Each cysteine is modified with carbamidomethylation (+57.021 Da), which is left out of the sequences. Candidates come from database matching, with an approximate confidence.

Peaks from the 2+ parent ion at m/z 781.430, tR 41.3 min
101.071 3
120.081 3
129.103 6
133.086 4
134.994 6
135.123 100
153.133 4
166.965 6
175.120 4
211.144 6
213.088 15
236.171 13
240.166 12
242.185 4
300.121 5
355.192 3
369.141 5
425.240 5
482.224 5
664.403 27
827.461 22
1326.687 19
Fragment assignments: 135.123 -> y_1-H2O+; 664.403 -> y_6+; 827.461 -> y_7+; 1326.687 -> y_12+; 236.171 -> b_2+; 240.166 -> y_2+; 300.121 -> int. PDS; 425.240 -> int. PLVD; 153.133 -> y_1+; 355.192 -> y_3+
Top candidate: TK(+6.02)PDSSIYPLVDSK(+6.02)
Conf.: 90%
Alternatives: nothing close
Elemental formula: C57[13C]12H112N16O24 | Theoretical neutral mass: 1560.8438 Da | Matched intensity: 76% | Cleavages seen: 6 of 13 | Neutral mass: 1560.845 Da | Stretches of unproven order: T1-K2, P3-I7, P9-V11

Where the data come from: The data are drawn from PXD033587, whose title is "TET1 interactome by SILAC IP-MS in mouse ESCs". Sample species: Mus musculus. Protease: trypsin. Acquisition: HCD on LTQ Orbitrap Velos.